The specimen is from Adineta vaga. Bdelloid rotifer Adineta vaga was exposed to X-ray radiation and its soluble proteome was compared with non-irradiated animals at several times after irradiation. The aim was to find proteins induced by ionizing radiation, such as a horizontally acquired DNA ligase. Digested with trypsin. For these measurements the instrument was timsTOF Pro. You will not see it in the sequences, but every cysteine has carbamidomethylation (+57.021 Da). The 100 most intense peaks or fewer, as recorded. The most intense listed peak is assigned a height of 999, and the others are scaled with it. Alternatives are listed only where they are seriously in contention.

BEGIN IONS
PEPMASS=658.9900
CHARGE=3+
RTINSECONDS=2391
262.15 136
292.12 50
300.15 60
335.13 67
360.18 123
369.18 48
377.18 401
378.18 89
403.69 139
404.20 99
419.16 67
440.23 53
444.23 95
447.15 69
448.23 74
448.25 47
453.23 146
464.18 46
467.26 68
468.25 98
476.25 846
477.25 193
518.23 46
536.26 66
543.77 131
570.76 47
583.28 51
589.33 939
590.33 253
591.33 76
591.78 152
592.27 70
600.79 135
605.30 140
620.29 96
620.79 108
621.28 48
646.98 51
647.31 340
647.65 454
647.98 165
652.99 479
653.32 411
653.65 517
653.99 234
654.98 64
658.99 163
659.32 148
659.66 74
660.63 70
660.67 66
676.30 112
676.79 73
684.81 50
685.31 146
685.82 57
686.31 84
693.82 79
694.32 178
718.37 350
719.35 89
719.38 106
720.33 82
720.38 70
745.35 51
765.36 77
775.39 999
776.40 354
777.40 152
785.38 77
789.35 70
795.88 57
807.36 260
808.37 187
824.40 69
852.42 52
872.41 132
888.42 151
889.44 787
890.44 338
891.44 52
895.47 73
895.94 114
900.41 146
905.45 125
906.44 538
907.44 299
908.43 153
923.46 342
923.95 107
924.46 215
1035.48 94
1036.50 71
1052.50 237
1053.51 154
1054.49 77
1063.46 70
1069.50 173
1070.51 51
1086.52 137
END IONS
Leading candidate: QGSIVHDSVYNGEIVDSR
Match confidence: very strong
PTMs: none; Molecular formula: C83H131N25O31; Error: +2.0 ppm; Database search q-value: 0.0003; Precursor neutral mass: 1973.948 Da; Order taken from the database: Q1-D7, S17-R18
Fragment assignments:
262.15	y2
377.18	y3
476.25	y4
589.33	y5
718.37	y6
775.39	y7
889.44	y8
1052.50	y9
369.18	b7(2+)
824.40	b8
923.46	b9
1086.52	b10
543.77	b10(2+)
600.79	b11(2+)
693.82	b13(2+)
872.41	y8-17
1035.48	y9-17
518.23	y9-17(2+)
467.26	b5-18
468.25	b5-17
605.30	b6-17
719.35	b7-18
720.33	b7-17
360.18	b7-18(2+)
807.36	b8-17
403.69	b8-18(2+)
905.45	b9-18
906.44	b9-17
453.23	b9-18(2+)
1069.50	b10-17
591.78	b11-18(2+)
592.27	b11-17(2+)
620.29	b12-18(2+)
620.79	b12-17(2+)
684.81	b13-18(2+)
685.31	b13-17(2+)
895.47	a9
652.99	p-18(3+)
658.99	p(3+)
300.15	int GEI
335.13	int YNG
378.18	y3+i
404.20	b8-18(2+)+i
477.25	y4+i
590.33	y5+i
621.28	b12-17(2+)+i
653.32	p-18(3+)+i
653.65	p-18(3+)+2i
653.99	p-18(3+)+3i
659.32	p(3+)+i
659.66	p(3+)+2i
685.82	b13-17(2+)+i
719.38	y6+i
720.38	y6+2i
776.40	y7+i
777.40	y7+2i
808.37	b8-17+i
890.44	y8+i
891.44	y8+2i
907.44	b9-17+i
908.43	b9-17+2i
924.46	b9+i
1053.51	y9+i
1070.51	b10-17+i